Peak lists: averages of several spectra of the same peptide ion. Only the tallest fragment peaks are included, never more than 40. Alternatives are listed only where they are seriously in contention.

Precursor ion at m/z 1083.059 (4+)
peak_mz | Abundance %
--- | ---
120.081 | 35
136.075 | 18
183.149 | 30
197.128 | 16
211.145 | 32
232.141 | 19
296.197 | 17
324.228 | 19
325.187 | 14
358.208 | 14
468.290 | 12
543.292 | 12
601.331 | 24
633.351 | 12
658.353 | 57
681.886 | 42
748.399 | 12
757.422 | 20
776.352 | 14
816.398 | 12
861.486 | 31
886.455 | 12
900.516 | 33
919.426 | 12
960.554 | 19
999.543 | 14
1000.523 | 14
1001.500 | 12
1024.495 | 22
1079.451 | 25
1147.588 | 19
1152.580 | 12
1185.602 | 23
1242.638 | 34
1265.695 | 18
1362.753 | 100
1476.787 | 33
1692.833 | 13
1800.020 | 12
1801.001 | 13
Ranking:
* LTVEDLTGGNFTITN[Deamidated]GGVFGSLM[Oxidation]STPIINPPQSAILGMHAIK, 50%
* LTVEDLTGGN[Deamidated]FTITNGGVFGSLM[Oxidation]STPIINPPQSAILGMHAIK, 10%
Peak annotations for the first candidate: y4 (468.290), y12 (1265.695), y12++ (633.351), y13 (1362.753), y13++ (681.886), y14 (1476.787), y17 (1800.020), y17++ (900.516), b9 (886.455), b10 (1000.523), b11 (1147.588), b2-H2O (197.128), b3-H2O (296.197), int. PI-CO (183.149), int. PI (211.145), int. PII (324.228), int. INP (325.187), F immonium (120.081), y17 M+1 (1801.001)

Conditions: Organism(s): Escherichia coli. For these spectra the fragmentation method was HCD.